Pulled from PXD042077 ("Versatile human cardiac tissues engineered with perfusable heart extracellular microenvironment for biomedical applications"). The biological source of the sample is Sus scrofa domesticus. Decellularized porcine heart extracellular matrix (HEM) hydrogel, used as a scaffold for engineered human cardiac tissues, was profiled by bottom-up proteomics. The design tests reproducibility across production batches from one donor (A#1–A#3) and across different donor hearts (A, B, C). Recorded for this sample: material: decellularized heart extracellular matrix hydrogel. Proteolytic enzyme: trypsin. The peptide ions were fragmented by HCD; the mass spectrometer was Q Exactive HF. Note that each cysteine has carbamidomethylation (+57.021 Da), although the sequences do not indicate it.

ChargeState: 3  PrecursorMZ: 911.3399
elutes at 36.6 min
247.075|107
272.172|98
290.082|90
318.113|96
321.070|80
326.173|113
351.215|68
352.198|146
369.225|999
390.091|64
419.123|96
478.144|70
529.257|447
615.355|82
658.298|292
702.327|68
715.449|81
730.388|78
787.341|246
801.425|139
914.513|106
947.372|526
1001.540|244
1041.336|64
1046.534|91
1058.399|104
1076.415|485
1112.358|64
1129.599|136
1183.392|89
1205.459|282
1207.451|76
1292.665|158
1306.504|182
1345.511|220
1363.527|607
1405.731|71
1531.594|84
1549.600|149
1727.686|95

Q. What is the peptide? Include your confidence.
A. MDACCCSVGAAWGTEECEECPPR (0.99)

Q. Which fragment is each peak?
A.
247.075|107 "b2"
272.172|98 "y2"
290.082|90 "internal EC"
318.113|96 "b3"
321.070|80 "internal CC"
326.173|113 "?"
351.215|68 "y3-18"
352.198|146 "y3-17"
369.225|999 "y3"
390.091|64 "?"
419.123|96 "internal EEC"
478.144|70 "b4"
529.257|447 "y4"
615.355|82 "?"
658.298|292 "y5"
702.327|68 "?"
715.449|81 "?"
730.388|78 "?"
787.341|246 "y6"
801.425|139 "?"
914.513|106 "?"
947.372|526 "y7"
1001.540|244 "?"
1041.336|64 "b9"
1046.534|91 "?"
1058.399|104 "y8-18"
1076.415|485 "y8"
1112.358|64 "b10"
1129.599|136 "?"
1183.392|89 "b11"
1205.459|282 "y9"
1207.451|76 "?"
1292.665|158 "?"
1306.504|182 "y10"
1345.511|220 "y11-18"
1363.527|607 "y11"
1405.731|71 "?"
1531.594|84 "y12-18"
1549.600|149 "y12"
1727.686|95 "?"